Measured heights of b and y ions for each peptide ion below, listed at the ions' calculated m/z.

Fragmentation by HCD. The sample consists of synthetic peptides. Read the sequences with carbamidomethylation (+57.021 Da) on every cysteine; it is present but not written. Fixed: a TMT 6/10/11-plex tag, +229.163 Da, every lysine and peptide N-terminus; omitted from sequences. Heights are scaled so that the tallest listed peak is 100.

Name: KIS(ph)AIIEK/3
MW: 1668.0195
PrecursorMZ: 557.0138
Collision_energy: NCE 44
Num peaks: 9
294.218 62 b1^2+
350.760 26 b2^2+
376.276 100 y1
505.318 82 y2
587.428 23 b1
618.402 68 y3
700.512 7 b2
731.486 20 y4
802.524 13 y5

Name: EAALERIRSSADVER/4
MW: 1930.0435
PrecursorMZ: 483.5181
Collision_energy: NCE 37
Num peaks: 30
175.119 44 y1
202.119 1 y3^2+
304.162 12 y2
359.213 11 b1
390.238 10 b8^3+
396.886 15 y10^3+
403.230 41 y3
419.249 3 b9^3+
430.250 29 b2
439.901 2 y11^3+
448.260 2 b10^3+
450.261 8 b6^2+
460.233 3 y8^2+
471.939 3 b11^3+
501.287 55 b3
506.803 2 b7^2+
510.281 100 b12^3+
516.775 12 y9^2+
518.257 23 y4
524.953 15 y14^3+
543.304 10 b13^3+
586.318 43 b14^3+
589.294 9 y5
594.826 2 y10^2+
614.371 10 b4
676.326 5 y6
743.414 6 b5
763.358 4 y7
764.918 3 b12^2+
786.926 1 y14^2+

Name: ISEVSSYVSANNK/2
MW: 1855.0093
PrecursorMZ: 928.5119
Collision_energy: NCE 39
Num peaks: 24
343.254 79 b1
376.276 50 y1
430.286 38 b2
490.319 35 y2
559.329 100 b3
604.362 34 y3
658.397 40 b4
675.399 23 y4
745.429 31 b5
762.431 49 y5
832.461 28 b6
861.499 20 y6
995.525 24 b7
1024.562 9 y7
1094.593 22 b8
1111.594 10 y8
1181.625 14 b9
1198.627 18 y9
1252.662 4 b10
1297.695 7 y10
1366.705 4 b11
1426.738 3 y11
1480.748 2 b12
1513.770 10 y12

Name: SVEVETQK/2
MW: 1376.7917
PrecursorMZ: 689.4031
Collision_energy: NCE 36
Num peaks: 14
317.202 68 b1
376.276 61 y1
416.271 43 b2
504.334 26 y2
545.313 100 b3
605.382 76 y3
644.382 58 b4
734.425 73 y4
773.424 73 b5
833.493 58 y5
874.472 37 b6
962.536 61 y6
1002.531 42 b7
1061.604 36 y7